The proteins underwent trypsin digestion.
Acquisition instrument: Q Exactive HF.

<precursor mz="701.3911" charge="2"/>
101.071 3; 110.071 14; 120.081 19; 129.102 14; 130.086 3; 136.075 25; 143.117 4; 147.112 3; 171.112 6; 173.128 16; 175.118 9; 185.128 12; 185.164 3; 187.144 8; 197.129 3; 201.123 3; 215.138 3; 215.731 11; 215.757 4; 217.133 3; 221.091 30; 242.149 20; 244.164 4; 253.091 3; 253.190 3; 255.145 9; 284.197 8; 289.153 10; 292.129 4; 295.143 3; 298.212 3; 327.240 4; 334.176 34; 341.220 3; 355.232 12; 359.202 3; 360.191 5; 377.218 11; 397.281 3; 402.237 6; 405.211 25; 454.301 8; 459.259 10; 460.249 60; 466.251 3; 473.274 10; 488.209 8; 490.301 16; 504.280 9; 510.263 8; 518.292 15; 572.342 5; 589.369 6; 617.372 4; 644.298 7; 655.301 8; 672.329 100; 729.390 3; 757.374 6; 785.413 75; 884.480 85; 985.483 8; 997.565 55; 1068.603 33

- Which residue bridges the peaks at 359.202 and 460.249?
  The residue matching the gap of 101.047 is threonine (T), residue mass 101.048.

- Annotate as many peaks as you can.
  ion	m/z
y1 +R	175.118
y3 +SP	359.202
y4 +T	460.249
y6 +PD	672.329
y7 +I	785.413
y8 +V	884.480
y9 +L	997.565
y10 +A	1068.603
b2 +YG	221.091
b3 +L	334.176
b4 +A	405.211
b5 +L	518.292
y2-NH3	255.145
y6-NH3	655.301
a4	377.218
a5	490.301
GL-CO internal	143.117
GL internal	171.112
LA internal	185.128
GLA internal	242.149
ALV internal	284.197
LAL internal	298.212
GLAL internal	355.232
LALV internal	397.281
imm Y	136.075

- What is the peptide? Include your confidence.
  YGLALVIPDTSPR (confidence 99%)

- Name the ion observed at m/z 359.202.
  Ion y3 is the peak at m/z 359.202: the last 3 residues (SPR), charge 1+.